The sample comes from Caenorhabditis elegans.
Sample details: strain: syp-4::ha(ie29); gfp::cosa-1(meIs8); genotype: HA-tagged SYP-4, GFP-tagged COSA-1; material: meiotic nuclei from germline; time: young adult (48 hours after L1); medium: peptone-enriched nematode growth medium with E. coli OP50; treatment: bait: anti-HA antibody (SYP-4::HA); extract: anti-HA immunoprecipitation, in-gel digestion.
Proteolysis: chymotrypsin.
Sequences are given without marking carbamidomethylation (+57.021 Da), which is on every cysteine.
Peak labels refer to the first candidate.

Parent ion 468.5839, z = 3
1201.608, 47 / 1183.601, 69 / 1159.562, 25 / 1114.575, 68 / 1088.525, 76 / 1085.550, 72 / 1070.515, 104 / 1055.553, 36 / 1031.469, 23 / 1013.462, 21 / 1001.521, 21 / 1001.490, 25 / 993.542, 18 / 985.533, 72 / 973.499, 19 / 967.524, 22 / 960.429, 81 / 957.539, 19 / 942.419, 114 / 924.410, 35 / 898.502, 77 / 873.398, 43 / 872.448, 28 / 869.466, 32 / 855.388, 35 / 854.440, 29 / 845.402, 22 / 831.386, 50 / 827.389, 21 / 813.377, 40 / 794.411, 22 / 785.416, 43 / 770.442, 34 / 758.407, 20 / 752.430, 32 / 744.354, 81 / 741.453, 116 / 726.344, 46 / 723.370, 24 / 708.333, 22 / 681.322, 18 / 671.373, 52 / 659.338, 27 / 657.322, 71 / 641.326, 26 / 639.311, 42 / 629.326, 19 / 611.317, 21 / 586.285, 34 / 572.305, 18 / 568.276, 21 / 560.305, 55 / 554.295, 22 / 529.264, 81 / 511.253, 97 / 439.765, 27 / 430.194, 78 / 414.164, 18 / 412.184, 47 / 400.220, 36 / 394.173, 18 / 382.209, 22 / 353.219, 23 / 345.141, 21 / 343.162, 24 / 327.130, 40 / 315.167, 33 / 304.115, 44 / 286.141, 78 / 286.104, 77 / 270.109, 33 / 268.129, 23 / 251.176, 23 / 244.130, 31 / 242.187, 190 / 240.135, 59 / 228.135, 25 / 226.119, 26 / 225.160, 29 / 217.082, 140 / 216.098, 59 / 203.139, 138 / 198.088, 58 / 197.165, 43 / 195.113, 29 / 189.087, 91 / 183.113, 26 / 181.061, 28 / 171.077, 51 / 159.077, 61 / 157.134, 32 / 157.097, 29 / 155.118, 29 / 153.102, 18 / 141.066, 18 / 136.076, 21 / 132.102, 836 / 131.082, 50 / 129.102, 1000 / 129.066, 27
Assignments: y1 = 132.102; y2 = 203.139; b2 = 242.187; b6 = 671.373; b7 = 770.442; b9 = 898.502; b10 = 985.533; b11 = 1114.575; b12 = 1201.608; b2-NH3 = 225.160; b3-H2O = 353.219; b7-H2O = 752.430; b10-H2O = 967.524; b12-H2O = 1183.601; a10 = 957.539; internal-GAS-H2O = 198.088; internal-GAS = 216.098; internal-VGA = 228.135; internal-SES-H2O = 286.104; internal-SES = 304.115; internal-KEG = 315.167; internal-GASE = 345.141; internal-GDKV = 400.220; internal-KEGD = 430.194
Possible peptides:
#1 IKEGDKVGASESAL	firm
Modifications: none
Calculated monoisotopic mass: 1402.7304 Da
Error: -0.4 ppm
Intensity explained: 35%
Cleavages seen: 8 of 13
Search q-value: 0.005
Protein match: Large ribosomal subunit protein uL10 (rplp-0, Q93572)
Neutral mass: 1402.730 Da